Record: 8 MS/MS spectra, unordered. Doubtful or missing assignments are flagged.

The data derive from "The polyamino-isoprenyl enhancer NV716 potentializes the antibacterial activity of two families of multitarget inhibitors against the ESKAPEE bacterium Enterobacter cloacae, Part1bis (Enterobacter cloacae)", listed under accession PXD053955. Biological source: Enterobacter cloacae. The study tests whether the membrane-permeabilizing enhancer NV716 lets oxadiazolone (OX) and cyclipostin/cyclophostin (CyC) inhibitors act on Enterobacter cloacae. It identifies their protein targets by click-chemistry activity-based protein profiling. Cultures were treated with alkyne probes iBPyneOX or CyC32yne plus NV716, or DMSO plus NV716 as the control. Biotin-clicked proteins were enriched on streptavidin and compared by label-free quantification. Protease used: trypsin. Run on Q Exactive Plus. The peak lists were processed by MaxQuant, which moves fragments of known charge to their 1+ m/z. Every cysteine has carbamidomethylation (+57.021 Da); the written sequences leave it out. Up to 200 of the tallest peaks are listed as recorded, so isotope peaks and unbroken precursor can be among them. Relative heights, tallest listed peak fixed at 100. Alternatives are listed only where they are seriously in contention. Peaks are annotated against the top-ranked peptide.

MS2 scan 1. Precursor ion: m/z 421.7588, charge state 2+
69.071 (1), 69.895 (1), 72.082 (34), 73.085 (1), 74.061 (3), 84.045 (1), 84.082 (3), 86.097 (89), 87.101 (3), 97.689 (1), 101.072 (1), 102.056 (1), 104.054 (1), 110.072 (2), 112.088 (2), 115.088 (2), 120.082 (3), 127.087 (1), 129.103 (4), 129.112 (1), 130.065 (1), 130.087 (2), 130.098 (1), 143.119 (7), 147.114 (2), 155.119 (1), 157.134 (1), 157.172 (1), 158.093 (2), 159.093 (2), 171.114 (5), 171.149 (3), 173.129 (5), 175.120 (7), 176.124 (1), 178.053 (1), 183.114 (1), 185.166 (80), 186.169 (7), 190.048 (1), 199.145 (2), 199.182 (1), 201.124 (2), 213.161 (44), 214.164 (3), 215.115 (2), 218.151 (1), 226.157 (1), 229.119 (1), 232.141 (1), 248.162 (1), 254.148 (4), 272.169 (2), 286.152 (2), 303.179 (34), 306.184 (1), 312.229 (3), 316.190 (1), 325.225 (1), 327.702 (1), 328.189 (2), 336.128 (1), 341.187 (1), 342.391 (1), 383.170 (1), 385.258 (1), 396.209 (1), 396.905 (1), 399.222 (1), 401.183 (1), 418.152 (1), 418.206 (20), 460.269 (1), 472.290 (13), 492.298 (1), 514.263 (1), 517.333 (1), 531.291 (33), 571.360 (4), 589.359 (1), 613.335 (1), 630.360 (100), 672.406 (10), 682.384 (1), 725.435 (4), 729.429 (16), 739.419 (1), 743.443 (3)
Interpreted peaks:
- Imm-V, 72.08
- Imm-V M+1, 73.09
- Imm-L/I, 86.10
- Imm-L/I M+1, 87.10
- Imm-R-NH3, 112.09
- y1-NH3, 158.09
- int(VV-CO), 171.15
- y1, 175.12
- y1 M+1, 176.12
- a2, 185.17
- a2 M+1, 186.17
- int(VV), 199.15
- int(LD-CO), 201.12
- b2, 213.16
- b2 M+1, 214.16
- y2-NH3, 215.12
- int(LD), 229.12
- y2, 232.14
- y3-NH3, 286.15
- y3, 303.18
- b3, 312.23
- int(VLD), 328.19
- int(VLDA), 399.22
- y4-NH3, 401.18
- y4, 418.21
- y5-NH3, 514.26
- y5, 531.29
- y6-NH3, 613.34
- y6, 630.36
- y7, 729.43
Best match: IVVLDAGR
Confidence: 0.99
Intensity explained: 83%

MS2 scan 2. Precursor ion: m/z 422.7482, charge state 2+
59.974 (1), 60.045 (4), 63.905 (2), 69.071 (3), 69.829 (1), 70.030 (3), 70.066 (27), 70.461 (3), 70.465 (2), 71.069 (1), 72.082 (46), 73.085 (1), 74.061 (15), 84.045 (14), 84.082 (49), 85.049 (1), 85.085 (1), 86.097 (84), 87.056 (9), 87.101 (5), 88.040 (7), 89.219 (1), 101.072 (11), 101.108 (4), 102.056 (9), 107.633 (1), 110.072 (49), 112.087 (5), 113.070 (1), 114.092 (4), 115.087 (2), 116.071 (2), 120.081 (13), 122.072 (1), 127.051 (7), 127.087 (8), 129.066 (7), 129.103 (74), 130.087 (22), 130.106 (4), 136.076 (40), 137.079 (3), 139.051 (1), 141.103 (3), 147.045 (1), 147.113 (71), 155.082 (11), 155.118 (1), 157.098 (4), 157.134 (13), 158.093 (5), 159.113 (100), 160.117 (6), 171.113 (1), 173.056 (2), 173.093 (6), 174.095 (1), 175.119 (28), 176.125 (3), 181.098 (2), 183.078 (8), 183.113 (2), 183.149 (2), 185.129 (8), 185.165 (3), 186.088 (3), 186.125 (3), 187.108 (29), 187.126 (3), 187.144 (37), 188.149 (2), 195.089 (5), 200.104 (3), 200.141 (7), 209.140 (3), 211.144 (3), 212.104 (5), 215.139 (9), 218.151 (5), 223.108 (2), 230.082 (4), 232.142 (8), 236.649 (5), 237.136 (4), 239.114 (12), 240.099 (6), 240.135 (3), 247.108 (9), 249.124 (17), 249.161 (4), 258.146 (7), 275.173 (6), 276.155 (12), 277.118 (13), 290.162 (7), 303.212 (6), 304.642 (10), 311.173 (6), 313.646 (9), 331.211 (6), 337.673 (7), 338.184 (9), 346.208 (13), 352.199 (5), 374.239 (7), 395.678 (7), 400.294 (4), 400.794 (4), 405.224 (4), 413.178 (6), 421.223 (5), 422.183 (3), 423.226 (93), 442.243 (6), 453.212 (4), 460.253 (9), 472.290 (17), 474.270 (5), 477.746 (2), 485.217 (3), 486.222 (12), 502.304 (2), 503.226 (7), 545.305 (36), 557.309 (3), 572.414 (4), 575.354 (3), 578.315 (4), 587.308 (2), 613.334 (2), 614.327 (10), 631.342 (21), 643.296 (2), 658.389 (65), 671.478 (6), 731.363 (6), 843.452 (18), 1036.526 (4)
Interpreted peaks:
- a1, 60.05
- Imm-V, 72.08
- Imm-V M+1, 73.09
- Imm-Q-NH3, 84.05
- Imm-K-NH3, 84.08
- Imm-Q-NH3 M+1, 85.05
- Imm-K-NH3 M+1, 85.09
- Imm-L/I, 86.10
- Imm-L/I M+1, 87.10
- Imm-Q, 101.07
- Imm-K, 101.11
- y1-H2O, 129.10
- y1-NH3, 130.09
- y1-H2O M+1, 130.11
- y1, 147.11
- a2, 159.11
- a2 M+1, 160.12
- b2, 187.11
- int(AGA), 200.10
- y2-H2O, 200.14
- y2, 218.15
- y3-NH3, 258.15
- y3, 275.17
- y4, 346.21
- y5, 474.27
- y6, 545.31
- y7, 658.39
Best match: SVIAQAGAK
Confidence: 0.98
Intensity explained: 44%

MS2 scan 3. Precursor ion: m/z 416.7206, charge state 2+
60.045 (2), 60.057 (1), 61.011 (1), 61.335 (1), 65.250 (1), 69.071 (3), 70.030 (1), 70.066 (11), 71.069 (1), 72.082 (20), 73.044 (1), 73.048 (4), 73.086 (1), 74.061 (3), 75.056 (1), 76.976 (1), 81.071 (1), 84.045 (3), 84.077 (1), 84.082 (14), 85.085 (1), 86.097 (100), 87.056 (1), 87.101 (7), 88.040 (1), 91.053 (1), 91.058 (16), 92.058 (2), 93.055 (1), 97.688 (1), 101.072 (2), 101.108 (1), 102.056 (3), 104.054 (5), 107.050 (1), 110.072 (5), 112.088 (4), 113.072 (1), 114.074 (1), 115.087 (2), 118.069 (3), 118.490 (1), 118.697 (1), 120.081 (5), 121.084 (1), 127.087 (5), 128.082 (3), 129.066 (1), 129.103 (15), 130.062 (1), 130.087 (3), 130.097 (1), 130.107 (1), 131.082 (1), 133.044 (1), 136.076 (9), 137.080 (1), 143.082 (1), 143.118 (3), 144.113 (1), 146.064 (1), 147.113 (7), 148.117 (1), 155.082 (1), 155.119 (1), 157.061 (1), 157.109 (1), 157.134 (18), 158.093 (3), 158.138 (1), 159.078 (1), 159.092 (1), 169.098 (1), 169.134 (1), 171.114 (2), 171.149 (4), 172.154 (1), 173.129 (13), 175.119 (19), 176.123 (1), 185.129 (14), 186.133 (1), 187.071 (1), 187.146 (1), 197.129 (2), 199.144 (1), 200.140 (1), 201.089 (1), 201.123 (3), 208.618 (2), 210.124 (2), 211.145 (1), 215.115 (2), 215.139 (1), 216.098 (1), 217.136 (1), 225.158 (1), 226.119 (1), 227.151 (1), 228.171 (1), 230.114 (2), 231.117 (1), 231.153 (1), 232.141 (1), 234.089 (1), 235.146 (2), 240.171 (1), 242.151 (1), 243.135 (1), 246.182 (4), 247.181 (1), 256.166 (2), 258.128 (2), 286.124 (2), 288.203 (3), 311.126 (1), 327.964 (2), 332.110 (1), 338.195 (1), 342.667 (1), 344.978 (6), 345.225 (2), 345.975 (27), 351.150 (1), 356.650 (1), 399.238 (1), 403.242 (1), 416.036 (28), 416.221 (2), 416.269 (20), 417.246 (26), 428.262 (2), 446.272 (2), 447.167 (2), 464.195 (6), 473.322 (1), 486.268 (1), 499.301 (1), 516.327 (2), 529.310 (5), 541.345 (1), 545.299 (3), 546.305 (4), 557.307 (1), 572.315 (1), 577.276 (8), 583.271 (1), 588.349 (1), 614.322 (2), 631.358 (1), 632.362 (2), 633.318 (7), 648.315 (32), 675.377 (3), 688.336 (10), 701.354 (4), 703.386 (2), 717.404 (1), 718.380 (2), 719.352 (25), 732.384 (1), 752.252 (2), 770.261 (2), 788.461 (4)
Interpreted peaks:
- Imm-E-H2O, 84.05
- Imm-L/I, 86.10
- Imm-L/I M+1, 87.10
- Imm-E, 102.06
- Imm-R-NH3, 112.09
- int(AA-CO), 115.09
- Imm-C(cam), 133.04
- int(AA), 143.08
- y1-H2O, 157.11
- a2, 157.13
- y1-NH3, 158.09
- a2 M+1, 158.14
- y1, 175.12
- y1 M+1, 176.12
- b2, 185.13
- b2 M+1, 186.13
- a3, 228.17
- b3, 256.17
- y3-NH3, 447.17
- y3, 464.20
- y4, 577.28
- y5, 648.32
- y6, 719.35
Best match: IAALCER
Confidence: 0.75

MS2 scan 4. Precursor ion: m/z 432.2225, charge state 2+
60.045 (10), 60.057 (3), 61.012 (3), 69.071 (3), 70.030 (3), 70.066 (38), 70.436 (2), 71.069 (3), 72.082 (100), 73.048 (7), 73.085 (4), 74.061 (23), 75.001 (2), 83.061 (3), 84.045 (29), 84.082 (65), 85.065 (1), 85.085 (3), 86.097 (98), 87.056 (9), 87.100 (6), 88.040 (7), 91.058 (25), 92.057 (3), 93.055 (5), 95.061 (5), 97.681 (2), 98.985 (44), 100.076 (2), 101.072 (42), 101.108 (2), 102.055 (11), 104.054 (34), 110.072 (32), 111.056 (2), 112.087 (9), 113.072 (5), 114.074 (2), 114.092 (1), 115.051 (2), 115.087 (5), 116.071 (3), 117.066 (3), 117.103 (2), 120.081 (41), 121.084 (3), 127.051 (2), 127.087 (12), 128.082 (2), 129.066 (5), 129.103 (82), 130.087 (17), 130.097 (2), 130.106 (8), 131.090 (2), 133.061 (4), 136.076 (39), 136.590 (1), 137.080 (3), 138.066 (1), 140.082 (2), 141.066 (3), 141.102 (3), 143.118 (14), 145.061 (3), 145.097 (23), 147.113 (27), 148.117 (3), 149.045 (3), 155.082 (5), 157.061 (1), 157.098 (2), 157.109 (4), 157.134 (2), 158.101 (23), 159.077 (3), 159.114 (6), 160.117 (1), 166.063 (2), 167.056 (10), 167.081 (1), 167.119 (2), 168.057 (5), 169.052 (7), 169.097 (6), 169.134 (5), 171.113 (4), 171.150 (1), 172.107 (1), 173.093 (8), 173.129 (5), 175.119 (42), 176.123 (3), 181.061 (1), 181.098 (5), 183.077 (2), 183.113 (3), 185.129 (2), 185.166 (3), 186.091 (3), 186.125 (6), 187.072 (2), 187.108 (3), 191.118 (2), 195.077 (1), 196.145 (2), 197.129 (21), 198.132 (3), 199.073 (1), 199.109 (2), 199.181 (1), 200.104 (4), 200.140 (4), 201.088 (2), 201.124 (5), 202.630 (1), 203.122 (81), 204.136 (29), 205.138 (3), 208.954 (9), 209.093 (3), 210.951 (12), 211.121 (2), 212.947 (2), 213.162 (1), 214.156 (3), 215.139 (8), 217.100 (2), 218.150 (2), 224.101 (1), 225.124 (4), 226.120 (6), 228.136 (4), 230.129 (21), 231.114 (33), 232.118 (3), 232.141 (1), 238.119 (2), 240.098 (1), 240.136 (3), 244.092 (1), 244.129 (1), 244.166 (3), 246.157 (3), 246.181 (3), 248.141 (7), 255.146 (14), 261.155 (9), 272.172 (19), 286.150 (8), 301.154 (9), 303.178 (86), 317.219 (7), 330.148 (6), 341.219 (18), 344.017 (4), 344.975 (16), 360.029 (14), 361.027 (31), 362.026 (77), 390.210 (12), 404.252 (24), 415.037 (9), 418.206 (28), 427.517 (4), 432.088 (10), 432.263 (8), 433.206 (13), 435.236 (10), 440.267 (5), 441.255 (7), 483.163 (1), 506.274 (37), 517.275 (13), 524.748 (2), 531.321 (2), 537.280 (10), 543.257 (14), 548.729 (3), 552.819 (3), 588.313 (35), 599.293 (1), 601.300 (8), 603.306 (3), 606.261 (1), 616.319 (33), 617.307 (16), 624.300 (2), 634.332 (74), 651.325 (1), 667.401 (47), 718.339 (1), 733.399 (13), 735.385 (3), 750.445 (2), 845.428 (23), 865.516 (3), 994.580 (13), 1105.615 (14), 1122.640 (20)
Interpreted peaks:
- Imm-V, 72.08
- Imm-V M+1, 73.09
- Imm-Q-NH3, 84.05
- Imm-D, 88.04
- a1, 101.07
- Imm-R-NH3, 112.09
- Imm-F, 120.08
- Imm-F M+1, 121.08
- y1-H2O, 157.11
- y1, 175.12
- y1 M+1, 176.12
- a2, 248.14
- y2-NH3, 286.15
- y2, 303.18
- b3-NH3, 330.15
- y3, 418.21
- y4, 517.28
- b5-H2O, 543.26
- y5, 588.31
- y6, 735.39
Best match: QFAVDQR
Confidence: 0.85
Intensity explained: 21%

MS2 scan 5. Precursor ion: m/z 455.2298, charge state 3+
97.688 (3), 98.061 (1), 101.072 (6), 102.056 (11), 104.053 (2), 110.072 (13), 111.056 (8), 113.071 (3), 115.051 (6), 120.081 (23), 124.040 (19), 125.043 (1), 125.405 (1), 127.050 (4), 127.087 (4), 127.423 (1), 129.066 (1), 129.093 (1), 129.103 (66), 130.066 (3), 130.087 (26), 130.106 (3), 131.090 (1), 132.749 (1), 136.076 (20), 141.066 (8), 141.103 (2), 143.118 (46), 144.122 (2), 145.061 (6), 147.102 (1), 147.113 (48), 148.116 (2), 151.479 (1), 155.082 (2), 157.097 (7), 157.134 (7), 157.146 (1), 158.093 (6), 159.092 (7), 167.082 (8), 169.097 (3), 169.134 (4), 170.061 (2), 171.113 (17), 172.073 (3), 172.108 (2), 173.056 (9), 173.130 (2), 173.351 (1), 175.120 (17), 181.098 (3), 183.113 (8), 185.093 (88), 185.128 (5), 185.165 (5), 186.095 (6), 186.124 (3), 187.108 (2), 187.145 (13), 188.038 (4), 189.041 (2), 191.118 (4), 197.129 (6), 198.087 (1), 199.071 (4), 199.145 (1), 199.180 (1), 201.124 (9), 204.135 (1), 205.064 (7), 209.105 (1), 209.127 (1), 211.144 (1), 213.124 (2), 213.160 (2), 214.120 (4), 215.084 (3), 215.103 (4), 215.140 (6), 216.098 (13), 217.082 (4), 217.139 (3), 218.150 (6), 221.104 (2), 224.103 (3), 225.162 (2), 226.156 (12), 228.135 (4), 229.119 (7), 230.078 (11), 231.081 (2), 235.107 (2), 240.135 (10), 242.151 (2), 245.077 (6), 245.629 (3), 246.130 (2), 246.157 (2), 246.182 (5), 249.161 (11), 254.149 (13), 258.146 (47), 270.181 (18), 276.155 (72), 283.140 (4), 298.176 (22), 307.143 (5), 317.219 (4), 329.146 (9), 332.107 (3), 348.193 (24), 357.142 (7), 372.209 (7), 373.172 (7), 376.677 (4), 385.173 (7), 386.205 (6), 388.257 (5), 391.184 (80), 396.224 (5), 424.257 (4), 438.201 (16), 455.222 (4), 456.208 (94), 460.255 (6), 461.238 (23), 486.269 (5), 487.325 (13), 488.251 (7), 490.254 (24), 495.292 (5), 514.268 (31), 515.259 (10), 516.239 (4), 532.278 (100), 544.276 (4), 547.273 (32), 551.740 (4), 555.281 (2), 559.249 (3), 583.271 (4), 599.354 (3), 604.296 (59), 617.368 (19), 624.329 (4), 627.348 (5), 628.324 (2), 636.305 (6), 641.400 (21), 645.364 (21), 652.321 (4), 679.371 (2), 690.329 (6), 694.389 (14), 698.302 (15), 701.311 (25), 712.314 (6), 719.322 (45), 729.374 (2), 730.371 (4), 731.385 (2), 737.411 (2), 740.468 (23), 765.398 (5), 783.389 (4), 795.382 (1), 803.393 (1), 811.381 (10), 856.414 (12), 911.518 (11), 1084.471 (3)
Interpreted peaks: no assignments
Best match: no peptide assigned

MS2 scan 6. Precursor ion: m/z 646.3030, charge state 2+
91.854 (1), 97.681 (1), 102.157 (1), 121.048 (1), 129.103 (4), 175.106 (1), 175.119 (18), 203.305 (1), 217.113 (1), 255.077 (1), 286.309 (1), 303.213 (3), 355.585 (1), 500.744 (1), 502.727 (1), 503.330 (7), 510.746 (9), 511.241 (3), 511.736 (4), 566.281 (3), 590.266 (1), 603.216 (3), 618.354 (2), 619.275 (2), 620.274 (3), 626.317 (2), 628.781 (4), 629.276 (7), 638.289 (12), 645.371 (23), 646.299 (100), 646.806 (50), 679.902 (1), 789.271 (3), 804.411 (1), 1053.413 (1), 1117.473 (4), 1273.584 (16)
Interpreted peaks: no assignments
Best match: no reliable match

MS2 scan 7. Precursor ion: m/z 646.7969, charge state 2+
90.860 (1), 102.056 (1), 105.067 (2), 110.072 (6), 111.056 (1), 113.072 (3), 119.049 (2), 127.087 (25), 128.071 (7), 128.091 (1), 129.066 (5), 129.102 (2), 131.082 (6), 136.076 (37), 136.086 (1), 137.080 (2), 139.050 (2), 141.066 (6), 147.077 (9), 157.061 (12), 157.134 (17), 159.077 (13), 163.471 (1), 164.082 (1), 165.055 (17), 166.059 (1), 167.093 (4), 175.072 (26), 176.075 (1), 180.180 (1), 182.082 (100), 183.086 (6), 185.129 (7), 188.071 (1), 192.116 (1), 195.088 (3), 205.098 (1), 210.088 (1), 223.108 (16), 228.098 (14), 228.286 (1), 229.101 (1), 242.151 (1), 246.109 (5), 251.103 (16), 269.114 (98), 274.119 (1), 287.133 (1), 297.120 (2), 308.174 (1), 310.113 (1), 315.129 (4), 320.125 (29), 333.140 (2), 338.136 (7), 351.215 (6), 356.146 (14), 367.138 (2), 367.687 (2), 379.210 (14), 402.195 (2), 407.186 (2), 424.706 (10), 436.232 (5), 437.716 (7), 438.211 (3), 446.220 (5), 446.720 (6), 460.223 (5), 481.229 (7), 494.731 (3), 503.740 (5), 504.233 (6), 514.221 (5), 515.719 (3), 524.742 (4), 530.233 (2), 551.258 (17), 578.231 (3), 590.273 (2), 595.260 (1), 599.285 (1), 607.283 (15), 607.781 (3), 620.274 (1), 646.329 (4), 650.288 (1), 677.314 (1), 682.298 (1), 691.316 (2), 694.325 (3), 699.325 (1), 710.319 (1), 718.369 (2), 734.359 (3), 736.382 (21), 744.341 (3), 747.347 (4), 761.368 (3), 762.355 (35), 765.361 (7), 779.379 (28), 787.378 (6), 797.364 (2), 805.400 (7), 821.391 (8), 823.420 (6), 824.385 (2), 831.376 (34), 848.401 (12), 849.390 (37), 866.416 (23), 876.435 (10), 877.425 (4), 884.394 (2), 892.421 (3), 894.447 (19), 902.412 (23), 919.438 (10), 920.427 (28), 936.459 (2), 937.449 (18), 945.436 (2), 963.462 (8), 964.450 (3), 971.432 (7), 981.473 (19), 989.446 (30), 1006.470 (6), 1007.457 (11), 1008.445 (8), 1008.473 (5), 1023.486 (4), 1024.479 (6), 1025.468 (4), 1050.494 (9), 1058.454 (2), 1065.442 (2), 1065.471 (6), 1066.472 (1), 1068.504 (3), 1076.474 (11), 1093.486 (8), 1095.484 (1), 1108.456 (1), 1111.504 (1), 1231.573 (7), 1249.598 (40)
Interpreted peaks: no assignments
Best match: none found

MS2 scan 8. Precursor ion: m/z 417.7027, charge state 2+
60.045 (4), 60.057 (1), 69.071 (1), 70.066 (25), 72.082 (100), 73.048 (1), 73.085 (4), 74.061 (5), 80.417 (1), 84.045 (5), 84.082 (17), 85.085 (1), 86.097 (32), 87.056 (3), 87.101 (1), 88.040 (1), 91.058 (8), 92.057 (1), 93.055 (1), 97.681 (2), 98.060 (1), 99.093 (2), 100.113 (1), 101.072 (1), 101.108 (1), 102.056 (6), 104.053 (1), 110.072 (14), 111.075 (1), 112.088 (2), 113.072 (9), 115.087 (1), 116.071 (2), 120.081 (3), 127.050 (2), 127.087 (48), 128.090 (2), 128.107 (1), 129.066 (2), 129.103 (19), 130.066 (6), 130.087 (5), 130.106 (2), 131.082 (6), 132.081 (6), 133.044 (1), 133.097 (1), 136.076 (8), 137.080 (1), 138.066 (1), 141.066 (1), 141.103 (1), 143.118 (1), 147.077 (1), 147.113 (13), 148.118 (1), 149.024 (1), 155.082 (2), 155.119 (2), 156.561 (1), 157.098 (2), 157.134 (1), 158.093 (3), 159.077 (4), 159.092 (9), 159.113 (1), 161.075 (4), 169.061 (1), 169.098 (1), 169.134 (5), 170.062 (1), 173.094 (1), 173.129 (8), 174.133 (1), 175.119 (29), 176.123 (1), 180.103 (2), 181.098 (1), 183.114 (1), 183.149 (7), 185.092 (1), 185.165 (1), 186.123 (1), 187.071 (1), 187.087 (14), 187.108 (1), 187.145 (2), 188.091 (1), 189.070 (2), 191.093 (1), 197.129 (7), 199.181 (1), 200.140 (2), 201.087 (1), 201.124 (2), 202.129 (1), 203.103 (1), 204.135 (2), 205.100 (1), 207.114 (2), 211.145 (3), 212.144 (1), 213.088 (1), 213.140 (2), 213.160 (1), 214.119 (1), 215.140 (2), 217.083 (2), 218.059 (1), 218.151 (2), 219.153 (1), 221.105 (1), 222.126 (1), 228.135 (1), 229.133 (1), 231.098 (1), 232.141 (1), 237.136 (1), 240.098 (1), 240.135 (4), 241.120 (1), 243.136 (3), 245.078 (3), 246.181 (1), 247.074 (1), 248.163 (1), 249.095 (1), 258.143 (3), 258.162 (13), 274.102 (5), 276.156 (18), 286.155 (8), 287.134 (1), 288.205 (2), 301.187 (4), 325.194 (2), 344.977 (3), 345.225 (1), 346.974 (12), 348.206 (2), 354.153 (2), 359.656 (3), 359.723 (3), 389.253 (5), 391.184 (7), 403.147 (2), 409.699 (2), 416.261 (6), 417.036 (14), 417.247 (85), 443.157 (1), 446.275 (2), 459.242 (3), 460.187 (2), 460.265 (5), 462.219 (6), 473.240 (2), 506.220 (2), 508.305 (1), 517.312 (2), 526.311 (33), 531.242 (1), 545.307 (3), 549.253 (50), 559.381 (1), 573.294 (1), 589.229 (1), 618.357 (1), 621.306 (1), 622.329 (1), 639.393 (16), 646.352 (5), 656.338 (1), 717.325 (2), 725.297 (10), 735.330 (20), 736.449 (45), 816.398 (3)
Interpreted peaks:
- Imm-S, 60.05
- Imm-V, 72.08
- Imm-V M+1, 73.09
- Imm-E-H2O, 84.05
- Imm-K-NH3, 84.08
- Imm-K-NH3 M+1, 85.09
- Imm-D, 88.04
- Imm-K, 101.11
- Imm-E, 102.06
- y1-H2O, 129.10
- y1-NH3, 130.09
- y1-H2O M+1, 130.11
- y1, 147.11
- y1 M+1, 148.12
- Imm-W, 159.09
- y2-H2O, 258.14
- a2, 258.16
- int(SAD), 274.10
- y2, 276.16
- b2, 286.16
- y6-NH3²⁺, 359.66
- y3, 391.18
- int(SADE), 403.15
- int(WSAD), 460.19
- y4, 462.22
- y5-H2O, 531.24
- y5, 549.25
- y6-H2O, 717.33
- y6, 735.33
Best match: VWSADEK
Confidence: 0.95
Intensity explained: 34%